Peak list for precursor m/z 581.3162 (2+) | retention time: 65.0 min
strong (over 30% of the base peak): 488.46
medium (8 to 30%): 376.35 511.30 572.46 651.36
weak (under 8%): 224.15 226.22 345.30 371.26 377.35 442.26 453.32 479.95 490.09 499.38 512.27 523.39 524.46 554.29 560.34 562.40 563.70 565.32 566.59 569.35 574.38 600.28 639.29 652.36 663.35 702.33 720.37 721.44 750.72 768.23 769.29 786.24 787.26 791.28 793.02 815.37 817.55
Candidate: [TMT6plex]-YFVFNSR (confidence 0.55); alternatively [TMT6plex]-QSM[Oxidation]AGIPGR (confidence 0.05)
Fragment ions for the first candidate: 376.35 [y3] | 377.35 [y3 M+1] | 572.46 [precursor-H2O^2] | 639.29 [b3]

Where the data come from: Organism of origin: Homo sapiens. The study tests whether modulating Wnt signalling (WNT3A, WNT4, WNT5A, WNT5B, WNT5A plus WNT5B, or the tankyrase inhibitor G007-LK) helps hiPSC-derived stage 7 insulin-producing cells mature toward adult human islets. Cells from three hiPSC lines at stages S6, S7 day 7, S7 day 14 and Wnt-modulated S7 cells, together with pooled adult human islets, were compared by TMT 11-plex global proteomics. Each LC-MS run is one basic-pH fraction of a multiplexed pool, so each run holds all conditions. The sample: run type: fraction series; material: hiPSC-derived pancreatic endocrine cells and adult pancreatic islets (mixed in TMT pool); extract: basic pH reversed-phase peptide fraction. Proteolysis: trypsin. MS2 spectra: CID, acquired on Orbitrap Fusion. MS2 resolution: low (0.5 m/z tolerance).